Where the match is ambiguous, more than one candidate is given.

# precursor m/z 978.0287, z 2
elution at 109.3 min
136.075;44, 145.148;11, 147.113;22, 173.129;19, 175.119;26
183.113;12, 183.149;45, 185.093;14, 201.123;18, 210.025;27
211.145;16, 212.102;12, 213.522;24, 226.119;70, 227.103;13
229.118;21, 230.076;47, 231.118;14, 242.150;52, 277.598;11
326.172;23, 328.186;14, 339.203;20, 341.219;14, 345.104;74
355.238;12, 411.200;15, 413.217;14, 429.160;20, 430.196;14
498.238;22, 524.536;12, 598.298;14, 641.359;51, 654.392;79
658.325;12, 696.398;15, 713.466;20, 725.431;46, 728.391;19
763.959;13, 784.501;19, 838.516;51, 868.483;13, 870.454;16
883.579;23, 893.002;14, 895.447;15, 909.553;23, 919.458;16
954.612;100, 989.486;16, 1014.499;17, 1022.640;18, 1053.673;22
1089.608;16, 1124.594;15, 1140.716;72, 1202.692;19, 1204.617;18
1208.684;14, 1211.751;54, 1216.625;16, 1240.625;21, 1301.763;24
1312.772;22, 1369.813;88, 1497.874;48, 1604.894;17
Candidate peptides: {"NDDIQGTASVAVAGILAALR": "low, 50%", "NDDIQGTASVAVAGLLAALR": "low, 50%"}
The sequence fits with Ile and with Leu.
Measured neutral mass: 1954.043 Da
Annotation (first sequence): 175.119: y(1), 230.076: b(2), 242.150: int AVA, 341.219: int VAVA, 345.104: b(3), 713.466: y(7), 784.501: y(8), 883.579: y(9), 954.612: y(10), 1053.673: y(11), 1140.716: y(12), 1211.751: y(13), 1312.772: y(14), 1369.813: y(15), 1497.874: y(16)

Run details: Sample species: Homo sapiens. The sample: material: lung tissue; clinical group: lung adenocarcinoma tumor; method: nanoLC-MS/MS, Q Exactive Plus, data-dependent, label-free. The fragments were produced by HCD.